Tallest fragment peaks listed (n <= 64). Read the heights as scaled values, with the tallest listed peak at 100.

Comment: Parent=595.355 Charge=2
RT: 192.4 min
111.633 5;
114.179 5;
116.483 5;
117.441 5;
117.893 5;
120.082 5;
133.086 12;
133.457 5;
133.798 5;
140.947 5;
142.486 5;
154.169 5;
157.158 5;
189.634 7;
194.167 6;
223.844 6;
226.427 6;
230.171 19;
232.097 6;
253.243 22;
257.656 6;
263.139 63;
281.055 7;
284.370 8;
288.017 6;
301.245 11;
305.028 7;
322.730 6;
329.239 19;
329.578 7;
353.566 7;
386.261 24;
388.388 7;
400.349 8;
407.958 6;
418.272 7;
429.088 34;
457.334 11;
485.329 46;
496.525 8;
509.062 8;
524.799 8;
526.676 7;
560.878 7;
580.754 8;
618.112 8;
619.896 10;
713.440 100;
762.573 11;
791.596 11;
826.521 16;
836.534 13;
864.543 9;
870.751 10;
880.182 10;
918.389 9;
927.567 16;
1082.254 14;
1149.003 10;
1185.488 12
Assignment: (tmt)-VGVIDLTPF
Conf.: secure
Elemental formula: C54[13C]4H93N10[15N]O15; Calculated monoisotopic mass: 1188.6957 Da; Backbone bonds with an ion: 6 of 8; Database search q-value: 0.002; Observed mass: 1188.695 Da; Stretches of unproven order: I4-D5, P8-F9
Assigned peaks:
111.633 5 [?];
114.179 5 [?];
116.483 5 [?];
117.441 5 [?];
117.893 5 [?];
120.082 5 [imm. F];
133.086 12 [?];
133.457 5 [?];
133.798 5 [?];
140.947 5 [?];
142.486 5 [?];
154.169 5 [?];
157.158 5 [?];
189.634 7 [?];
194.167 6 [?];
223.844 6 [?];
226.427 6 [?];
230.171 19 [tag ion];
232.097 6 [?];
253.243 22 [?];
257.656 6 [?];
263.139 63 [y2];
281.055 7 [?];
284.370 8 [?];
288.017 6 [?];
301.245 11 [a1];
305.028 7 [?];
322.730 6 [?];
329.239 19 [b1];
329.578 7 [?];
353.566 7 [?];
386.261 24 [b2];
388.388 7 [?];
400.349 8 [?];
407.958 6 [?];
418.272 7 [?];
429.088 34 [?];
457.334 11 [a3];
485.329 46 [b3];
496.525 8 [?];
509.062 8 [?];
524.799 8 [?];
526.676 7 [?];
560.878 7 [?];
580.754 8 [?];
618.112 8 [?];
619.896 10 [?];
713.440 100 [b5];
762.573 11 [?];
791.596 11 [?];
826.521 16 [b6];
836.534 13 [?];
864.543 9 [?];
870.751 10 [?];
880.182 10 [?];
918.389 9 [?];
927.567 16 [b7];
1082.254 14 [?];
1149.003 10 [?];
1185.488 12 [?]

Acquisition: Material from Cyprinodon variegatus was analysed. Digested with trypsin. Recorded on LTQ Orbitrap Elite.